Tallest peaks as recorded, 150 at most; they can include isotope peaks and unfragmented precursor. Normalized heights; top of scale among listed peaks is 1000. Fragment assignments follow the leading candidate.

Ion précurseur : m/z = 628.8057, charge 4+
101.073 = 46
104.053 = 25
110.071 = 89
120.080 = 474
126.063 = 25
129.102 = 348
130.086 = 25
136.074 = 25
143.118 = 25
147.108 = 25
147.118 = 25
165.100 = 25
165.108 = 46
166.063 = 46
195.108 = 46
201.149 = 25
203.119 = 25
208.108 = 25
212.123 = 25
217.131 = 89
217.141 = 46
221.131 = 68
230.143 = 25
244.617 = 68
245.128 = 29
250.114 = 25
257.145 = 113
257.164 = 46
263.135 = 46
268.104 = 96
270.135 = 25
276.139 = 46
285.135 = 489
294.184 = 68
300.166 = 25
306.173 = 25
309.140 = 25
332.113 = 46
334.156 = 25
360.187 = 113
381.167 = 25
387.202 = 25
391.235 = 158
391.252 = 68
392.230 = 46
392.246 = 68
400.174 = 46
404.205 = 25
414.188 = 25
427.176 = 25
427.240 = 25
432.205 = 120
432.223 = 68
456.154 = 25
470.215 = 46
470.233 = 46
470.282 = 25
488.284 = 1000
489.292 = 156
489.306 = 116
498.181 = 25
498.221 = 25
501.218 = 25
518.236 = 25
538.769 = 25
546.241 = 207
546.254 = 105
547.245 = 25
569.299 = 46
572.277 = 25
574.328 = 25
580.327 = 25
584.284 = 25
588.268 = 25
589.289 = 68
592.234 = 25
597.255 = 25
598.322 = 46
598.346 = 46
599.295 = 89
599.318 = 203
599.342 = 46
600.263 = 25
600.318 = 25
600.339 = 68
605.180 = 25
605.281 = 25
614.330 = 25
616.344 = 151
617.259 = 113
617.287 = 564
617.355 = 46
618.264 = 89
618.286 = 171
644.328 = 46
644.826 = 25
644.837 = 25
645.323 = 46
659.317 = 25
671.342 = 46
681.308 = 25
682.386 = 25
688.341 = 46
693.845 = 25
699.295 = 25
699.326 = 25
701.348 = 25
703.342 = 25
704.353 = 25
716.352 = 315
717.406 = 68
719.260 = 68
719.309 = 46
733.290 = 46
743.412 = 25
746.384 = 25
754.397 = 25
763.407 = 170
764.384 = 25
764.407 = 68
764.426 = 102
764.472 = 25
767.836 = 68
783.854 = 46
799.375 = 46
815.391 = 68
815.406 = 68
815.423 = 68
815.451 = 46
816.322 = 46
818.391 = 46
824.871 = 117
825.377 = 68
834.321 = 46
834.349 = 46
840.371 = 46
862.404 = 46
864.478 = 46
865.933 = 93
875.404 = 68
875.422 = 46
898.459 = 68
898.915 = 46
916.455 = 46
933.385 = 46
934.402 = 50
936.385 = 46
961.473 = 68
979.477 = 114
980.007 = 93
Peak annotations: y1 = 147.108, y2 = 294.184, y3 = 391.235, y4 = 488.284, y5 = 616.344, y6 = 763.407, y7 = 864.478, y8 = 979.477, y15²⁺ = 898.915, b2 = 285.135, b3 = 432.205, b4 = 546.241, b5 = 617.287, b5²⁺ = 309.140, b6 = 716.352, b7 = 815.423, b8 = 916.455, b11²⁺ = 644.328, b14²⁺ = 824.871, b15²⁺ = 875.404, y1-H2O = 129.102, y1-NH3 = 130.086, y4-H2O = 470.282, y5-NH3 = 599.318, y5-NH3²⁺ = 300.166, y6-NH3 = 746.384, y8-H2O = 961.473, y9-H2O²⁺ = 538.769, y14-H2O²⁺ = 840.371, b3-H2O = 414.188, b5-NH3 = 600.263, b6-NH3 = 699.326, b8-H2O = 898.459, b12-NH3²⁺ = 701.348, a2 = 257.145, a3 = 404.205, a5 = 589.289, internal-PF-CO = 217.131, internal-PF = 245.128, internal-KQ = 257.164, internal-FQ = 276.139, internal-DDT = 332.113, internal-FNAV = 432.223, internal-HFNA = 470.215, internal-FQPP = 470.233, immonium Q = 101.073, immonium M = 104.053, immonium H = 110.071, immonium F = 120.080, y3 isotope = 392.246, y4 isotope = 489.292, b4 isotope = 547.245, y5-NH3 isotope = 600.318, y5 isotope = 617.355, b5 isotope = 618.286, b11²⁺ isotope = 644.826, b11²⁺ isotope = 644.837, y6 isotope = 764.407, b14²⁺ isotope = 825.377
Top candidate: FHFNAVVTKQDMDDTFQPPFK (firm)
Modified residues: none | Formula: C116H166N28O33S | Mass error: +1.8 ppm | Intensity explained: 63% | Bond coverage: 16 of 20 | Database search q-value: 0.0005 | Neutral mass: 2511.194 Da

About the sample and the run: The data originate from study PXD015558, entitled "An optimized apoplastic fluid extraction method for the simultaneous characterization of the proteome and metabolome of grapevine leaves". The sample was taken from Vitis vinifera. Apoplastic fluid from vacuum-infiltrated leaves; proteins precipitated with ammonium acetate in methanol, separated by 1D gel into two fractions, in-gel trypsin digestion; nanoLC425 Eksigent coupled to a TripleTOF 6600, search against NCBI Vitis vinifera. Conditions of this sample: material: leaf apoplastic fluid; extract: apoplastic proteins, methanol/ammonium acetate precipitated, in-gel trypsin digest. The protease here was trypsin. Mass spectrometer: TripleTOF 6600.